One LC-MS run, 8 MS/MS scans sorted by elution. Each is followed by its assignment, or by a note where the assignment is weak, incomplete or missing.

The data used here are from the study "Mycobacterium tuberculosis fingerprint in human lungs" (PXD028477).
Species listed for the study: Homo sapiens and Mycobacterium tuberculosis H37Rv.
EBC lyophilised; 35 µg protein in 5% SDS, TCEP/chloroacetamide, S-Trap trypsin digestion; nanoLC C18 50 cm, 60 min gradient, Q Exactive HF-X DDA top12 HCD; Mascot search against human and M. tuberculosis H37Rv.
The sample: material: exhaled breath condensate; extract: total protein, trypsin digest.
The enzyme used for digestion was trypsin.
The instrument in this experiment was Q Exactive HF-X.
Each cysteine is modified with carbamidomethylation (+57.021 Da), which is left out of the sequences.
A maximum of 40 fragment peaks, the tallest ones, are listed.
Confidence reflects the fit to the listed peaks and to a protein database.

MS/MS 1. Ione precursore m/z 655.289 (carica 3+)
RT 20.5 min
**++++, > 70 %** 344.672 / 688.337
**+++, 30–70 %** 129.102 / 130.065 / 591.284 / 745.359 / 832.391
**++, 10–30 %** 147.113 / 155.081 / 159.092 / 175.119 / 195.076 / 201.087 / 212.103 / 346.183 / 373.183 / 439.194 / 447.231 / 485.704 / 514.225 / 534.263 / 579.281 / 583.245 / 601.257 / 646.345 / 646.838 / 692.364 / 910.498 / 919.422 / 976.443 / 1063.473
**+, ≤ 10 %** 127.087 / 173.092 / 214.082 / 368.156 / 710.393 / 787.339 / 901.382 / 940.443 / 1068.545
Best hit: NPSSAGSWNSGSSGPGSTGNR
Estimated confidence: very high, 99%
Peak identities: 127.087 is int. GP-28, 155.081 is int. GP, 159.092 is immonium W, 175.119 is y1, 195.076 is b2-17, 212.103 is b2, 344.672 is y7^2, 346.183 is y3, 368.156 is b4-18, 373.183 is y8^2, 439.194 is b5-18, 447.231 is y4, 514.225 is b6, 534.263 is y5, 583.245 is b7-18, 591.284 is y6, 601.257 is b7, 688.337 is y7, 745.359 is y8, 787.339 is b8, 832.391 is y9, 901.382 is b9, 919.422 is y10, 976.443 is y11, 1063.473 is y12

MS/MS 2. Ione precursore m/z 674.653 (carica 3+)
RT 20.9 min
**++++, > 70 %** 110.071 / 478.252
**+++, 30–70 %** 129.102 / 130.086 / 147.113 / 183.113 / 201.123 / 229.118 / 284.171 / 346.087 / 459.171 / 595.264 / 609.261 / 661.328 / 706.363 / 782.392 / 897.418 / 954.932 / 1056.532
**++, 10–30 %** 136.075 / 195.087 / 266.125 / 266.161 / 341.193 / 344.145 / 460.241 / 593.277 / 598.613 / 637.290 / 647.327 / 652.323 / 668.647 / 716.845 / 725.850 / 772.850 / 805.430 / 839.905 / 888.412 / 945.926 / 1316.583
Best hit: LDDDLEHQGGHVLDHGHK
Estimated confidence: very high, 99%
Peak identities: 110.071 is immonium H, 129.102 is y1-18, 130.086 is y1-17, 147.113 is y1, 195.087 is int. GH, 201.123 is a2, 229.118 is b2, 266.125 is int. HQ, 266.161 is y2-18, 284.171 is y2, 341.193 is y3, 344.145 is b3, 346.087 is int. DDD, 459.171 is b4, 460.241 is y4-18, 478.252 is y4, 593.277 is y5, 598.613 is y16^3, 609.261 is b11^2, 652.323 is y12-18^2, 661.328 is y12^2, 668.647 is parent-18^3, 706.363 is y6, 716.845 is y13-18^2, 725.850 is y13^2, 772.850 is b14^2, 782.392 is y14^2, 805.430 is y7, 839.905 is y15^2, 888.412 is y16-18^2, 897.418 is y16^2, 945.926 is y17-18^2, 954.932 is y17^2, 1056.532 is y10, 1316.583 is b12

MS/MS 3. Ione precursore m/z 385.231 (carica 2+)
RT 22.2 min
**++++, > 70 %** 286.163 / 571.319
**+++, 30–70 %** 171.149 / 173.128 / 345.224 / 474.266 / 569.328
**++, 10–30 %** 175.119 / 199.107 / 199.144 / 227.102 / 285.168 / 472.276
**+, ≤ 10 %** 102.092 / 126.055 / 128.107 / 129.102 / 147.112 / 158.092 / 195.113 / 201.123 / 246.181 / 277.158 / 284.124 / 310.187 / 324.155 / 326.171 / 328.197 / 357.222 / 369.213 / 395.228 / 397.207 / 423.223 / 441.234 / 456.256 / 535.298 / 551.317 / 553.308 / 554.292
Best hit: VVPEGIR
Estimated confidence: moderate, 80%
Peak identities: 158.092 is y1-17, 171.149 is a2, 175.119 is y1, 199.107 is int. PE-28, 199.144 is b2, 227.102 is int. PE, 277.158 is y5-18^2, 284.124 is int. PEG, 286.163 is y5^2, 326.171 is int. VPE, 328.197 is y3-17, 345.224 is y3, 397.207 is int. PEGI, 456.256 is y4-18, 474.266 is y4, 553.308 is y5-18, 554.292 is y5-17, 571.319 is y5

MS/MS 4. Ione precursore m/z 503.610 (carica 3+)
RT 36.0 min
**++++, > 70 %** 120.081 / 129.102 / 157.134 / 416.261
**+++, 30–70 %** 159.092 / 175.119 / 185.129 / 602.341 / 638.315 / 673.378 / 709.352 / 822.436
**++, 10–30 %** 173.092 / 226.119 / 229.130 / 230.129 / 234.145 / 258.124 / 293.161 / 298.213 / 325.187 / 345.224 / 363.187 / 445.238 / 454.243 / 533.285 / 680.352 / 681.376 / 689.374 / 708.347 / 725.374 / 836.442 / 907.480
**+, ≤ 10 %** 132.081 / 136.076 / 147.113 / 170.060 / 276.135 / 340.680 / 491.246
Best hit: FGERAFKAWAVAR
Estimated confidence: very high, 99%
Peak identities: 120.081 is immonium F, 159.092 is immonium W, 175.119 is y1, 229.130 is y2-17, 230.129 is int. AW-28, 258.124 is int. AW, 293.161 is y5-17^2, 345.224 is y3, 416.261 is y4, 445.238 is b8-18^2, 454.243 is b8^2, 533.285 is int. FKAW, 602.341 is y5, 673.378 is y6, 680.352 is a6, 681.376 is y12^2, 708.347 is b6, 836.442 is b7, 907.480 is b8
Probable co-eluting peptide: ALLAFQESK (2+, m/z 503.78): 147.113 is y1, 185.129 is b2, 234.145 is y2, 298.213 is b3, 363.187 is y3, 491.246 is y4, 638.315 is y5, 709.352 is y6, 822.436 is y7

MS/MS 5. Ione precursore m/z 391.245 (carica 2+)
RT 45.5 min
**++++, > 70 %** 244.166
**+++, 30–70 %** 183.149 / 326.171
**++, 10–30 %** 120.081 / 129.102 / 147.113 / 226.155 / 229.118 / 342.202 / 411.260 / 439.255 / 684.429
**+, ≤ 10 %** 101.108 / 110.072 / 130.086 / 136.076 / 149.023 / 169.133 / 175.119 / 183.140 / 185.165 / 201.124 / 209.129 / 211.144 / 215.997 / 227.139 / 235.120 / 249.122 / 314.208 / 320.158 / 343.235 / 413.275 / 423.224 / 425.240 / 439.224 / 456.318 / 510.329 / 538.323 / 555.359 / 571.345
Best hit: DIPVLPK
Estimated confidence: low, 60%
Peak identities: 101.108 is immonium K, 129.102 is y1-18, 130.086 is y1-17, 147.113 is y1, 183.149 is int. IP-28, 201.124 is a2, 211.144 is int. IP, 226.155 is y2-18, 227.139 is y2-17, 229.118 is b2, 244.166 is y2, 326.171 is b3, 425.240 is b4, 456.318 is y4, 510.329 is a5, 538.323 is b5

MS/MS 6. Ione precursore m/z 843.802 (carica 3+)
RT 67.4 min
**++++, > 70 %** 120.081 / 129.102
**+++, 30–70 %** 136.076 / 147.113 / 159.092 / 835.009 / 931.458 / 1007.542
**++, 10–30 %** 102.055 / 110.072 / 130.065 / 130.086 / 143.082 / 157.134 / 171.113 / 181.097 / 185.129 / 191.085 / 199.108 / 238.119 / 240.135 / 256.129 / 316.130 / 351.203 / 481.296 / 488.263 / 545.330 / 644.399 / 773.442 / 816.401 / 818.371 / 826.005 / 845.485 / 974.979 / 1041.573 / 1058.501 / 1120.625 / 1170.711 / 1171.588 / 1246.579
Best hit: EKPQSTISGLLGPTLYAEVGDIIK
Estimated confidence: high, 90%
Peak identities: 102.055 is a1, 129.102 is y1-18, 130.086 is y1-17, 136.076 is immonium Y, 147.113 is y1, 238.119 is int. GPT-18, 240.135 is b2-18, 256.129 is int. GPT, 545.330 is y5, 644.399 is y6, 773.442 is y7, 1007.542 is y9, 1120.625 is y10
Probable co-eluting peptide: SMGGKEDLIWELLNQAQEHFGK (3+, m/z 844.09): 351.203 is y3, 488.263 is y4, 816.401 is y7, 818.371 is b8, 931.458 is b9, 1058.501 is y9, 1171.588 is y10, 1246.579 is b11

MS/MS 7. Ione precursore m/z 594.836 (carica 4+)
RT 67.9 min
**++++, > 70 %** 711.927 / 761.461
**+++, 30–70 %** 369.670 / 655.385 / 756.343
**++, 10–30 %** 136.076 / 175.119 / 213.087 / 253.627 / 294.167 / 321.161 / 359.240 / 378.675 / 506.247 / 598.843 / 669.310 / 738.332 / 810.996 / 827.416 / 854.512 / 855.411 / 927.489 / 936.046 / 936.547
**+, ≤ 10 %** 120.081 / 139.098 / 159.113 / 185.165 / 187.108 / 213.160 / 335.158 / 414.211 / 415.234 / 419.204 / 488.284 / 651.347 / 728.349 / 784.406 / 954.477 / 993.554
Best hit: unidentified

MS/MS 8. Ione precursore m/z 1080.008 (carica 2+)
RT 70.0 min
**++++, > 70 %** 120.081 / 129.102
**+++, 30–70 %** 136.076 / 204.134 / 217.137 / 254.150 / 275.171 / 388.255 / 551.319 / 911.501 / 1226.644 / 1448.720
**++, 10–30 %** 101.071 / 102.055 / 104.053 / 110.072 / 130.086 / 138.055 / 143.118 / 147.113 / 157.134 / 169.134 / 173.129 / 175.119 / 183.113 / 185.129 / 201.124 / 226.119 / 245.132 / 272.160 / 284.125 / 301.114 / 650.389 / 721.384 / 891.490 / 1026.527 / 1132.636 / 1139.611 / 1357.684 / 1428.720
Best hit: IMNGEADAMSLDGGFVYIAGK
Estimated confidence: very high, 99%
Peak identities: 102.055 is immonium E, 104.053 is immonium M, 120.081 is immonium F, 129.102 is y1-18, 130.086 is y1-17, 136.076 is immonium Y, 147.113 is y1, 157.134 is int. IA-28, 173.129 is int. SL-28, 183.113 is int. SL-18, 185.129 is int. IA, 201.124 is int. SL, 204.134 is y2, 217.137 is a2, 245.132 is b2, 275.171 is y3, 301.114 is int. NGE, 388.255 is y4, 551.319 is y5, 650.389 is y6, 911.501 is y9, 1026.527 is y10, 1139.611 is y11, 1226.644 is y12, 1357.684 is y13, 1428.720 is y14